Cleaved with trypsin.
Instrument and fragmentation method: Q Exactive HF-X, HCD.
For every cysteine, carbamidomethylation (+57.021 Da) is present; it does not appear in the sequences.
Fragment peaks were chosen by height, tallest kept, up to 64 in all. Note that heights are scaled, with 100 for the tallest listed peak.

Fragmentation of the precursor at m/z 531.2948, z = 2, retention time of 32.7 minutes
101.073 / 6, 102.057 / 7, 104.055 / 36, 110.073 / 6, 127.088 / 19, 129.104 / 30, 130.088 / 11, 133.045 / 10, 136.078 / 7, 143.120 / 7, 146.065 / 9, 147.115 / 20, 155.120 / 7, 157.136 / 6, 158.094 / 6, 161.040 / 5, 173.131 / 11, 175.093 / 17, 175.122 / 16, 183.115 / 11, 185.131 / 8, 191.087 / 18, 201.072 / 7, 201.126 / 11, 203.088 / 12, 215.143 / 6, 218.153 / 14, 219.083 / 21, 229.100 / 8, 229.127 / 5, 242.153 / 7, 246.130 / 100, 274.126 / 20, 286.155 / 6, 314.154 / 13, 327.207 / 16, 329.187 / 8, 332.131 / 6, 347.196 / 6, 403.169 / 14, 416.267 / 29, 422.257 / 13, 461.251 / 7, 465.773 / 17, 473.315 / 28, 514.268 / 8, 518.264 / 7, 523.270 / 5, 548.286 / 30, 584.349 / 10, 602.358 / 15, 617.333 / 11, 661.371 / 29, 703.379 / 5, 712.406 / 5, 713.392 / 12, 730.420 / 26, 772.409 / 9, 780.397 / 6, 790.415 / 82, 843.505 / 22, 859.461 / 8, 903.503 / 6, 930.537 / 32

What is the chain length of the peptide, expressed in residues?
Peptide length = 9 residues.

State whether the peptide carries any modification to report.
No, there is none to report.

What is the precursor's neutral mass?
Neutral mass = 2 × (m/z − 1.00728) = 1060.575 Da.

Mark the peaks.
y1+ 147.115; y4+ 473.315; y5+ 602.358; y6+ 730.420; y7+ 843.505; y7++ 422.257; y8+ 930.537; y8++ 465.773; b2+ 219.083; y1-H2O+ 129.104; y1-NH3+ 130.088; y5-H2O+ 584.349; y6-H2O+ 712.406; y6-NH3+ 713.392; b2-H2O+ 201.072; b3-H2O+ 314.154; a2+ 191.087; int PTK 327.207; int SLQ 329.187; imm Q 101.073; imm E 102.057; imm M 104.055

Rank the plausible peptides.
MSLQEPTKK, probability 99%